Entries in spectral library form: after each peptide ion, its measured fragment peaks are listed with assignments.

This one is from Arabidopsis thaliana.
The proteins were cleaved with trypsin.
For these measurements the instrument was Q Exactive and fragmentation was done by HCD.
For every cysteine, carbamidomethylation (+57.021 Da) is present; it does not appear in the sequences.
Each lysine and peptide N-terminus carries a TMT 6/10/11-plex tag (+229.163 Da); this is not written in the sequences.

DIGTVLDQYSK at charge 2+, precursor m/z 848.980
> 120.080 23
> 173.444 29
> 173.463 30
> 174.057 12
> 175.117 32
> 230.169 100 "tag ion"
> 248.180 34
> 256.093 11
> 286.147 10
> 322.185 22
> 343.251 10
> 345.196 48 "b1"
> 347.159 32
> 356.152 9
> 360.120 13
> 373.184 16
> 376.274 38 "y1"
> 392.190 12
> 402.789 11
> 406.324 12
> 429.141 26
> 430.279 10 "a2"
> 447.151 13
> 458.279 22 "b2"
> 463.303 25 "y2"
> 515.301 18 "b3"
> 616.346 26 "b4"
> 626.369 19 "y3"
> 633.345 10
> 637.870 61
> 687.428 9
> 715.418 19 "b5"
> 722.924 22
> 749.431 22
> 754.426 45 "y4"
> 777.406 11
> 780.436 12
> 780.939 18
> 784.372 11
> 793.472 11
> 794.952 54
> 795.442 42
> 804.564 10
> 821.734 11
> 827.736 12
> 828.416 19
> 831.446 17
> 839.970 23 "precursor-H2O(2+)"
> 840.469 29 "precursor-NH3(2+)"
> 859.448 10
> 865.991 12
> 869.446 18 "y5"
> 943.534 55 "b7"
> 982.534 28 "y6"
> 1071.587 26 "b8"
> 1182.656 10 "y8"
> 1239.687 20 "y9"
> 1240.668 17
> 1260.636 10
> 1274.728 20
> 1352.747 17 "y10"
> 1353.734 17
> 1538.816 19
> 1539.805 44
Reliability: 99%

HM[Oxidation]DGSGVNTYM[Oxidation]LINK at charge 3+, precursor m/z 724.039
> 136.075 19 "imm(Y)"
> 173.444 6
> 173.463 5
> 198.087 7 "internal NT-H2O"
> 216.098 8 "internal NT"
> 230.080 7
> 230.170 29 "tag ion"
> 233.132 8 "internal M[Oxidation]L-CO"
> 261.125 5 "internal M[Oxidation]L"
> 311.105 7 "internal YM[Oxidation]"
> 339.233 7 "a1"
> 367.228 10 "b1"
> 376.275 27 "y1"
> 387.174 4 "b5(2+)"
> 406.681 13 "b6-H2O(2+)"
> 415.687 20 "b6(2+)"
> 451.221 16
> 465.219 13 "b7(2+)"
> 473.291 9 "y2-NH3"
> 490.247 5
> 490.317 100 "y2"
> 522.241 26 "b8(2+)"
> 531.760 7
> 541.761 4
> 550.752 7
> 554.757 5
> 555.251 5
> 558.769 5
> 563.760 57 "b9-H2O(2+)"
> 565.285 8
> 572.766 33 "b9(2+)"
> 603.402 68 "y3"
> 623.291 4
> 629.292 9 "b3"
> 631.291 12
> 640.299 7
> 645.290 11 "b10-H2O(2+)"
> 654.304 5 "b10(2+)"
> 681.371 5
> 686.323 4
> 699.466 4 "y4-NH3"
> 716.486 50 "y4"
> 719.307 5 "b11-NH3(2+)"
> 727.822 7 "b11(2+)"
> 766.369 8 "b6-CH4SO"
> 773.352 8 "b5"
> 799.524 32 "y5-CH4SO"
> 830.363 20 "b6"
> 831.356 8
> 837.439 6
> 863.523 15 "y5"
> 865.432 12 "b7-CH4SO"
> 901.444 7 "a7"
> 929.435 34 "b7"
> 962.597 9
> 963.589 5
> 979.481 10 "b8-CH4SO"
> 1026.578 4 "y6"
> 1036.519 4
> 1043.479 14 "b8"
> 1044.467 7
> 1126.503 8 "b9-H2O"
> 1127.532 4
> 1144.525 7 "b9"
Reliability: 99%

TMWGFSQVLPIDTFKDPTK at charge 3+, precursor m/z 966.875
> 107.465 4
> 120.081 7 "imm(F)"
> 173.458 14
> 216.098 7 "internal SQ"
> 230.170 48 "tag ion"
> 303.222 5 "a1"
> 331.216 16 "b1"
> 376.275 19 "y1"
> 426.717 6
> 434.265 5 "a2"
> 462.257 20 "b2"
> 470.233 4
> 523.832 4 "y5(2+)"
> 573.373 5
> 574.375 100 "y3"
> 597.369 6 "y6(2+)"
> 620.343 8 "a3"
> 647.389 4
> 647.891 34 "y7(2+)"
> 648.384 14
> 689.402 14 "y4"
> 705.356 27 "b4"
> 705.910 5
> 721.412 8 "internal DTFK"
> 746.432 4
> 810.474 35 "y10(2+)"
> 824.435 7 "a5"
> 836.426 5
> 852.428 23 "b5"
> 867.017 14 "y11(2+)"
> 916.552 5 "y12(2+)"
> 931.545 6 "internal PIDTFK"
> 934.553 10
> 939.455 10 "b6"
> 952.199 4
> 957.569 6
> 960.870 6 "precursor-H2O(3+)"
> 1024.105 5 "y14(2+)"
> 1039.526 6 "a7"
> 1046.570 20
> 1049.516 5 "b7-H2O"
> 1067.518 35 "b7"
> 1091.585 4
> 1105.606 6 "b15(2+)"
> 1126.144 4 "y16(2+)"
> 1138.623 5
> 1159.668 4
> 1160.667 5
> 1163.129 33 "b16(2+)"
> 1163.620 54
> 1166.583 27 "b8"
> 1279.668 25 "b9"
> 1294.780 6 "y7"
> 1335.737 4
> 1363.243 5
> 1370.748 4
> 1371.246 18
> 1373.215 12
> 1375.834 4
> 1409.812 5 "y8"
> 1462.793 5
> 1463.823 5
> 1619.950 13 "y10"
> 1620.921 9
Reliability: 99%